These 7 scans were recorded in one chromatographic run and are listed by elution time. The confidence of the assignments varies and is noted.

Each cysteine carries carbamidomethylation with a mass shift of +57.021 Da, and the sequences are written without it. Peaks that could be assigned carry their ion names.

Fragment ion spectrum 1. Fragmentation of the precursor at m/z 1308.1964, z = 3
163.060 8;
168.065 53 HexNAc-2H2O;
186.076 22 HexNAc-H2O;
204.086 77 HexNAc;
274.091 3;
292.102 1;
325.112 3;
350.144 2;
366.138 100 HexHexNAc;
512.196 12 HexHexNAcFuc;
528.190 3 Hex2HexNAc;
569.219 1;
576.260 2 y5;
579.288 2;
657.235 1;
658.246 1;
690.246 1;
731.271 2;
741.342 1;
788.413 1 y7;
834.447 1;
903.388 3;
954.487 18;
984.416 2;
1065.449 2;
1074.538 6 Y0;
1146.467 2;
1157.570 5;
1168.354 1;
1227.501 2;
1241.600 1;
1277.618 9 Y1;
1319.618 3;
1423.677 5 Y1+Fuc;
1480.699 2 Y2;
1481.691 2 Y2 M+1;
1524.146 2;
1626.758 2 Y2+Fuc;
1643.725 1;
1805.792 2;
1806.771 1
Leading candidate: NATLVNEADK with an N-glycan of about 2848 Da, composition not settled, probability 0.90

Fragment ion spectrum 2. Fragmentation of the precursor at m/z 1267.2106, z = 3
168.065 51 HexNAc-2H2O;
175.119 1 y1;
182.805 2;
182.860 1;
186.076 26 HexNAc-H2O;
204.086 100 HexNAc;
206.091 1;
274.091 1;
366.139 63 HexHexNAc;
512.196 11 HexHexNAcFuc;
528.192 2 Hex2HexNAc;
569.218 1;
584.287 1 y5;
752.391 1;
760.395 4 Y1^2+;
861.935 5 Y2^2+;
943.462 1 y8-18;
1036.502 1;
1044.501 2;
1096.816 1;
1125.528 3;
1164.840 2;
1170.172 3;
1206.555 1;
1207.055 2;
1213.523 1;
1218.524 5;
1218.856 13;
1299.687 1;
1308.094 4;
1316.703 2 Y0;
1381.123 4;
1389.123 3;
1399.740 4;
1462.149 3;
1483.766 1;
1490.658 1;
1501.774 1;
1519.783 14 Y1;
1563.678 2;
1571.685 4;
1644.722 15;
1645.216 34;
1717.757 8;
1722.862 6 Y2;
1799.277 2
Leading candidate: KLNYTLSQGHR with an N-glycan of about 2483 Da, composition not settled, probability 0.90

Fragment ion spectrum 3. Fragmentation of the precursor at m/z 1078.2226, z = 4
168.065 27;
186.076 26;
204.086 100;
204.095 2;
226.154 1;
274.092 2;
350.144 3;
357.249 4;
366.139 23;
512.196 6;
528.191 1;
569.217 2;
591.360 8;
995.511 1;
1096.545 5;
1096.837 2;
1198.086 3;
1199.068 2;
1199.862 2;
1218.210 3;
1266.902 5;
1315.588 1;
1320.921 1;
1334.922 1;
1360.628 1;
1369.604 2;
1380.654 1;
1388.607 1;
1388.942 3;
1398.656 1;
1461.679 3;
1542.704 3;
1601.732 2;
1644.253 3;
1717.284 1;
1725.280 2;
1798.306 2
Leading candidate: no reliable match

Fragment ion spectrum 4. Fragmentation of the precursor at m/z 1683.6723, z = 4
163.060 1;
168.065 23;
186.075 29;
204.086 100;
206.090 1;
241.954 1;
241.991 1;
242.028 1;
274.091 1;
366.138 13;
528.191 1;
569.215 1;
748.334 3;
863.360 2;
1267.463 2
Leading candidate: no reliable match

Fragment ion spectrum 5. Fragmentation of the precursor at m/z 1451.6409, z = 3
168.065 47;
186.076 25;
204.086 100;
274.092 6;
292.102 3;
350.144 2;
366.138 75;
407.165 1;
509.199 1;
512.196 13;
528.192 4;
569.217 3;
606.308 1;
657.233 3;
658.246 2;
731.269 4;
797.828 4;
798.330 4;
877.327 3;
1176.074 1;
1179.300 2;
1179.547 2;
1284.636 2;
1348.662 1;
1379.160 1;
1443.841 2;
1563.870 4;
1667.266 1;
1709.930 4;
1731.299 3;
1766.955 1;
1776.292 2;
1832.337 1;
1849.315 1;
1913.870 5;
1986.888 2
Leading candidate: no reliable match

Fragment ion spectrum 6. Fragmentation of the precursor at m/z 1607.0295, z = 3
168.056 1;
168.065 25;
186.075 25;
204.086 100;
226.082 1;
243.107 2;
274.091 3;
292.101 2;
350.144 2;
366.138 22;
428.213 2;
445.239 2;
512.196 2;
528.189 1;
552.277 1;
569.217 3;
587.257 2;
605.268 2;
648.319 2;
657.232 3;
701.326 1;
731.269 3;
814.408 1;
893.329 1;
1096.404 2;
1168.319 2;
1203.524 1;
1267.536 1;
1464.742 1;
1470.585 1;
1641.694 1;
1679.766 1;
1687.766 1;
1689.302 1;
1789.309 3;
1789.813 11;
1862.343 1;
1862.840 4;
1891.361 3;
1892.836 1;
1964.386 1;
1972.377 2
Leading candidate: none found

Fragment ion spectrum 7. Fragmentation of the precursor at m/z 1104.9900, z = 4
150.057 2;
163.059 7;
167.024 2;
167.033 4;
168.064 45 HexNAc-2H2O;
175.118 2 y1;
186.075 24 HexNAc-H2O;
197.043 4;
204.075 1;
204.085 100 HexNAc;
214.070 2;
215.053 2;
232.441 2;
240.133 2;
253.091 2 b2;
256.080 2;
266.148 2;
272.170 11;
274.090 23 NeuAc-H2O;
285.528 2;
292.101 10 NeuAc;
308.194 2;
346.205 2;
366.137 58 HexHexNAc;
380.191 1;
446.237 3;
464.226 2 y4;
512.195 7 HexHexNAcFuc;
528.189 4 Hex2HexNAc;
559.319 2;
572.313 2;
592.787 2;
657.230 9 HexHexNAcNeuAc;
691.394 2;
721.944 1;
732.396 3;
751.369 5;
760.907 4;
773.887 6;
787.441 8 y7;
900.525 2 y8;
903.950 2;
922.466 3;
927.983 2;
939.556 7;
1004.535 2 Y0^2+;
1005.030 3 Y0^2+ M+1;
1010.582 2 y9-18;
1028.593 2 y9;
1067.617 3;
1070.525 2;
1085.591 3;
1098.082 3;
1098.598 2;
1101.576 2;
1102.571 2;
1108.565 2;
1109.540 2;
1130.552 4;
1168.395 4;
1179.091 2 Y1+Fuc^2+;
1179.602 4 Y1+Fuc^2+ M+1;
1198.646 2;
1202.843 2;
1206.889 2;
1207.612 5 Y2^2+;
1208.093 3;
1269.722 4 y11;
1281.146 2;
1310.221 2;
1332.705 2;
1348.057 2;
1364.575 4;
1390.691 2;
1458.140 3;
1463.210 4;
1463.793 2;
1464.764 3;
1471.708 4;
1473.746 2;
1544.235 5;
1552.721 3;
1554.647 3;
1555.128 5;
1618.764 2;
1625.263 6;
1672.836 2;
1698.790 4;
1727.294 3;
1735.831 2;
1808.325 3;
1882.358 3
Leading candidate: DHNATSILQQLPLLSAMR carrying about 2409 Da of N-glycan of unsettled composition, probability 0.90

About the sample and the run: Proteins were proteolysed with trypsin. MS/MS fragmentation: HCD.